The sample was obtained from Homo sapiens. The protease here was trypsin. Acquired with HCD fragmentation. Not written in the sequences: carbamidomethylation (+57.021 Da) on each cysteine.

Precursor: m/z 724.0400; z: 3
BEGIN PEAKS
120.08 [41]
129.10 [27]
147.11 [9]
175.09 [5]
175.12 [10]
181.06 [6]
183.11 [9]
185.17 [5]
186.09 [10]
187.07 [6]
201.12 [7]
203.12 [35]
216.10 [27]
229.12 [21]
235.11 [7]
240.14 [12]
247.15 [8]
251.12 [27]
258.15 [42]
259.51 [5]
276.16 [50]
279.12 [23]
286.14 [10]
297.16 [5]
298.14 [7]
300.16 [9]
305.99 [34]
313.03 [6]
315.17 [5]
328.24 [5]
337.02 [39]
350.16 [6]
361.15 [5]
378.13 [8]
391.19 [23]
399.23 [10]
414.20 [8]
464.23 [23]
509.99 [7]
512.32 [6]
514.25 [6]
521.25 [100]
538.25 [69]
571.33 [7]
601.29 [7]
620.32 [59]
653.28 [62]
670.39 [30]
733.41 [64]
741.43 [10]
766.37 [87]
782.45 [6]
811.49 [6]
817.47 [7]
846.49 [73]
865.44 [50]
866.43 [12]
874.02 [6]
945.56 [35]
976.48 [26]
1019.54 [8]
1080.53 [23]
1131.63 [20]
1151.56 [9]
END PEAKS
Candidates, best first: {"KKGQEVFMAASQVLDFDEK": "confident, 99%"}
Chemical formula: C96H152N24O31S
Precursor mass error: +9.5 ppm
Share of listed intensity explained: 52%
Cleavages seen: 13 of 18
Protein: Growth/differentiation factor 10 (GDF10, P55107)
Location: 342-360
Taxon: Homo sapiens
Neutral mass: 2169.098 Da
Order not fixed by the main ion series: G3-E5, M8-A9, S11-Q12
Fragment assignments:
| m/z | ion |
|---|---|
| 120.08 | immonium F |
| 129.10 | b2++ |
| 147.11 | y1 |
| 186.09 | internal GQ |
| 201.12 | internal EV-CO |
| 216.10 | internal SQ |
| 229.12 | internal EV |
| 247.15 | internal VF |
| 251.12 | internal FM-CO |
| 258.15 | y2-H2O |
| 276.16 | y2 |
| 279.12 | internal FM |
| 297.16 | internal SQV-H2O |
| 315.17 | internal SQV |
| 350.16 | internal FMA |
| 361.15 | internal MAAS |
| 378.13 | internal DFD |
| 391.19 | y3 |
| 414.20 | internal GQEV |
| 538.25 | y4 |
| 571.33 | b5 |
| 653.28 | y5 |
| 670.39 | b6 |
| 766.37 | y6 |
| 817.47 | b7 |
| 865.44 | y7 |
| 976.48 | y8-NH3 |
| 1019.54 | b9 |
| 1080.53 | y9 |
| 1151.56 | y10 |